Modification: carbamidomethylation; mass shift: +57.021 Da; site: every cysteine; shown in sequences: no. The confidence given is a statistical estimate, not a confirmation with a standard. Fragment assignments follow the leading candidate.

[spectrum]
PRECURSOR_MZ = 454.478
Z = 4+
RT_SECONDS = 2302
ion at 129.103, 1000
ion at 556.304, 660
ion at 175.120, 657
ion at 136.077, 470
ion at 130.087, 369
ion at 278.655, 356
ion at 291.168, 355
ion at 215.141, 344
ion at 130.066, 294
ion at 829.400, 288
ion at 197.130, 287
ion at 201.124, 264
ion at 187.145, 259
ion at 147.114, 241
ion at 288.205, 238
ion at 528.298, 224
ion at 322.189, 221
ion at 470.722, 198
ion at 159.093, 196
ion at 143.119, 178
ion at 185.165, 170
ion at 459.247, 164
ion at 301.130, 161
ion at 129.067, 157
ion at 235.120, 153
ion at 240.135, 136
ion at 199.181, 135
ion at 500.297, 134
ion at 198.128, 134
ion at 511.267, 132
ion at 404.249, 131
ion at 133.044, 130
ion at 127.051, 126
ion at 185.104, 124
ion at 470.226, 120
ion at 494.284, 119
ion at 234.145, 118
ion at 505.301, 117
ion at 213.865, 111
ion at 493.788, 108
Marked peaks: 175.120 is y1 +R | 322.189 is y2 +F | 459.247 is y3 +H | 556.304 is y4 +P | 278.655 is y4++ | 829.400 is y7 +GSE | 528.298 is b4 | 470.226 is y8-H2O++ | 470.722 is y8-NH3++ | 511.267 is b4-NH3 | 133.044 is imm. C(cam) | 159.093 is imm. W
First choice: KVNWIGCQGSEPHFR
Reliability: probable
Modified residues: only the fixed ones; Explained intensity: 34%; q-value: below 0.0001; Protein's organism: Homo sapiens; Precursor neutral mass: 1813.883 Da; Order taken from the database: K1-W4, I5-Q8, G9-E11

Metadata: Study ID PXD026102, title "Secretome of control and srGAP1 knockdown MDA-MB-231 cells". This one is from Homo sapiens. The sample: strain: MDA-MB-231; material: conditioned medium (secretome); health: breast cancer; time: 48 h conditioning. The protease used was trypsin. Source instrument: Q Exactive HF.